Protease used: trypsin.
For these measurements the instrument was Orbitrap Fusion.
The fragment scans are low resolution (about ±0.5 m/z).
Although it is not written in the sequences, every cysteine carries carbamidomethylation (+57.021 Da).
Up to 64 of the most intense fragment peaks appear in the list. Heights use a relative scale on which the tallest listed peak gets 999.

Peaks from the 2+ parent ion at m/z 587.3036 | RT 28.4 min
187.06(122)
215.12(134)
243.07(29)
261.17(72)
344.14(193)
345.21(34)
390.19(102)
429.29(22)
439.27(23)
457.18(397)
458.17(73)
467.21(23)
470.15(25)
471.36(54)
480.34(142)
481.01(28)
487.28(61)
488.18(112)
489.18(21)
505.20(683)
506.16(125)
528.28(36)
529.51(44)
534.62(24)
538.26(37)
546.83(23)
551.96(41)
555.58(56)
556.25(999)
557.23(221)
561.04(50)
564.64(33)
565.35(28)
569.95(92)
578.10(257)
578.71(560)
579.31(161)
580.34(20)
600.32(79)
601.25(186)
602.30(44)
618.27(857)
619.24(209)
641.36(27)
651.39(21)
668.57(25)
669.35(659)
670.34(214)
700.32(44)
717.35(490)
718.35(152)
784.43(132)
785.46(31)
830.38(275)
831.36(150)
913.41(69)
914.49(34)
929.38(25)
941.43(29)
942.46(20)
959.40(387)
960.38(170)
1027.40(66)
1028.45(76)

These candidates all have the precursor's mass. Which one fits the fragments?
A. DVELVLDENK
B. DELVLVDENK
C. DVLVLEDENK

Result: A, DVELVLDENK. The matched b and y ions number 17 for A, 12 for B and 11 for C.

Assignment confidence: 0.99
Ion assignments: 187.06 is a2, 215.12 is b2, 243.07 is y2-H2O, 261.17 is y2, 344.14 is b3, 390.19 is y3, 429.29 is a4, 439.27 is b4-H2O, 457.18 is b4, 458.17 is b4 isotope, 480.34 is y8++, 487.28 is y4-H2O, 488.18 is y4-NH3, 489.18 is y4-NH3 isotope, 505.20 is y4, 506.16 is y4 isotope, 528.28 is a5, 538.26 is b5-H2O, 556.25 is b5, 557.23 is b5 isotope, 578.71 is p-H2O++, 600.32 is y5-H2O, 601.25 is y5-NH3, 602.30 is y5-NH3 isotope, 618.27 is y5, 619.24 is y5 isotope, 641.36 is a6, 651.39 is b6-H2O, 669.35 is b6, 670.34 is b6 isotope, 700.32 is y6-NH3, 717.35 is y6, 718.35 is y6 isotope, 784.43 is b7, 785.46 is b7 isotope, 830.38 is y7, 831.36 is y7 isotope, 913.41 is b8, 914.49 is b8 isotope, 941.43 is y8-H2O, 959.40 is y8, 960.38 is y8 isotope, 1027.40 is b9